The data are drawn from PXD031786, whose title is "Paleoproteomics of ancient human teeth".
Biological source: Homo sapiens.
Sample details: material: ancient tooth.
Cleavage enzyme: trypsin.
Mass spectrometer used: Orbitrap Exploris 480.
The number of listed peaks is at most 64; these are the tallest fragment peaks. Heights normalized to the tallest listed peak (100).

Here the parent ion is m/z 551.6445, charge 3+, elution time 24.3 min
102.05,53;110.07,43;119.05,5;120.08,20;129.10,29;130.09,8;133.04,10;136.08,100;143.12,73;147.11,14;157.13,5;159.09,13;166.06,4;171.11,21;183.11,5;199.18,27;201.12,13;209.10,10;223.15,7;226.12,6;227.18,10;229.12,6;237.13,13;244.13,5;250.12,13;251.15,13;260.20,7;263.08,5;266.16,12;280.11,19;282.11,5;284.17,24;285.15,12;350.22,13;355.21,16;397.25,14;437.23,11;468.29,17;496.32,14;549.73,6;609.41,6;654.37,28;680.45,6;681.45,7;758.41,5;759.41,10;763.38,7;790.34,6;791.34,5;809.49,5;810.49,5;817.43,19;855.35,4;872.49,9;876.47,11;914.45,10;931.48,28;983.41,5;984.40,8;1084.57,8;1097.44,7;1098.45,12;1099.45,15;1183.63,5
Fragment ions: 110.07 -> imm. H; 129.10 -> y1-18; 130.09 -> y1-17; 136.08 -> imm. Y; 147.11 -> y1; 159.09 -> imm. W; 199.18 -> a2; 227.18 -> b2; 266.16 -> y2-18; 284.17 -> y2; 355.21 -> y3; 468.29 -> y4; 654.37 -> y5; 817.43 -> y6; 914.45 -> y7; 1183.63 -> y10
Top hit: ILDKVGIN(-nh3)YWLAHK
Estimated confidence: 45%
Other possibilities: other (prob. 55%)
Neutral mass: 1651.912 Da